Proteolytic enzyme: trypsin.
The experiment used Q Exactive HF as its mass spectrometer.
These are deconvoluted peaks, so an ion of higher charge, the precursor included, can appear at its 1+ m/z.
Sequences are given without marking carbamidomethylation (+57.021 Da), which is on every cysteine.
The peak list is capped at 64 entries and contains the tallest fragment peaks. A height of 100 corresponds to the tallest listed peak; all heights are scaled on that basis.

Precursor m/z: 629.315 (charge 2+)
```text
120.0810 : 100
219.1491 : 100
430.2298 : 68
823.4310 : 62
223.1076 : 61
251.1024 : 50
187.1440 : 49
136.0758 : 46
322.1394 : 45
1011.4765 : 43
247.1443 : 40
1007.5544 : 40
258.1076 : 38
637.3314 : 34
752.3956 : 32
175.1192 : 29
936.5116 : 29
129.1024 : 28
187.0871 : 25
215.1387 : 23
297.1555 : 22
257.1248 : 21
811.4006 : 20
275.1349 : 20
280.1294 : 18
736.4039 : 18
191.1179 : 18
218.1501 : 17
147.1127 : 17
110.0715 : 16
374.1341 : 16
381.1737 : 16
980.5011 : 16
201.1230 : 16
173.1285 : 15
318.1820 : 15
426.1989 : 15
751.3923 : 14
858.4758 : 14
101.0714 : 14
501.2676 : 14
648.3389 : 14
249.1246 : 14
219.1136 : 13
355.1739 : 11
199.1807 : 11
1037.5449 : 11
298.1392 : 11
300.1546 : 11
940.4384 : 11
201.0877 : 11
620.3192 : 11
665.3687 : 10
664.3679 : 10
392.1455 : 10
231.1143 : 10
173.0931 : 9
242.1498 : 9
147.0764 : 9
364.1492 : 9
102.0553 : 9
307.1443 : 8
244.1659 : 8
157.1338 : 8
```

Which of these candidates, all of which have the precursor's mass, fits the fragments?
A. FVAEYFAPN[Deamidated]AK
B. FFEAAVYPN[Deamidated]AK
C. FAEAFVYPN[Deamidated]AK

It's A: FVAEYFAPN[Deamidated]AK.

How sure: 98%
Ion assignments: Imm-E 102.06 | Imm-F 120.08 | y1-18 129.10 | Imm-Y 136.08 | y1 147.11 | y2-17 201.12 | y2 218.15 | a2 219.15 | b2 247.14 | internal-VAE 300.15 | b3 318.18 | internal-AEY 364.15 | y4 430.23 | y5 501.27 | y6 648.34 | y7 811.40 | y8 940.44 | y9 1011.48